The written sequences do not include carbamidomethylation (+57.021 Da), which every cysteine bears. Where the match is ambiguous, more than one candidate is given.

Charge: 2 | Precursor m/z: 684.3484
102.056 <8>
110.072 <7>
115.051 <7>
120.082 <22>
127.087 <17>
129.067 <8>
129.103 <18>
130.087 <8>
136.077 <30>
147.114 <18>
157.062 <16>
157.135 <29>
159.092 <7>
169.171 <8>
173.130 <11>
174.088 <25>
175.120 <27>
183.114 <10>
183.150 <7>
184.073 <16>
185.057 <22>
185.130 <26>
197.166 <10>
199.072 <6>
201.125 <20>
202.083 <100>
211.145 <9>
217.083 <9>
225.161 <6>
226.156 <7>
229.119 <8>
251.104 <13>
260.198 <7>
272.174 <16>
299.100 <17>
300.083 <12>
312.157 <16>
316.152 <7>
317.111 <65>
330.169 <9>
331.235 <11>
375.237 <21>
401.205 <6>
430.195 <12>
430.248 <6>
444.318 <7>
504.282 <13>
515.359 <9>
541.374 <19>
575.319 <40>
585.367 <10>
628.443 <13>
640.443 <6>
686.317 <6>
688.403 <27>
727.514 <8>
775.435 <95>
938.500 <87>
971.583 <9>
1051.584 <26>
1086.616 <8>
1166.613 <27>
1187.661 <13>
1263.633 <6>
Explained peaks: 175.120 (y1 +R); 375.237 (y3 +SI); 504.282 (y4 +E); 575.319 (y5 +A); 688.403 (y6 +L); 775.435 (y7 +S); 938.500 (y8 +Y); 1051.584 (y9 +L); 1166.613 (y10 +D); 202.083 (b2 +NS); 317.111 (b3 +D); 430.195 (b4 +L); 184.073 (b2-H2O); 185.057 (b2-NH3); 299.100 (b3-H2O); 300.083 (b3-NH3); 174.088 (a2); 157.135 (LA-CO internal); 185.130 (LA internal); 199.072 (ES-H2O internal); 217.083 (ES internal); 229.119 (DL internal); 251.104 (YS internal); 316.152 (SDL internal); 401.205 (SLAE internal); 102.056 (Imm-E); 136.077 (Imm-Y)
Peptide call: NSDLYSLAESIR (confidence 99%)
Calculated mass: 1366.6729 Da | Intensity explained: 66% | Bonds covered: 9 of 11 | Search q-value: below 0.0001 | Organism: Candida albicans | Order taken from the database: N1-S2, S10-I11
Probably mixed in: LSEIANVVPIIAK, 2+, precursor 683.92. Ions: 147.114 (y1); 201.125 (b2); 330.169 (b3); 331.235 (y3); 444.318 (y4); 541.374 (y5); 640.443 (y6)

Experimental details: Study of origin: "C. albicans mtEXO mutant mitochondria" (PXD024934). The material is from Candida albicans. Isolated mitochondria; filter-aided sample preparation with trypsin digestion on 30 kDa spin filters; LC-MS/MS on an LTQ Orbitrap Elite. The sample: material: isolated mitochondria; extract: FASP trypsin digest. Digestion: trypsin. For these measurements the instrument was LTQ Orbitrap Elite and fragmentation was done by HCD.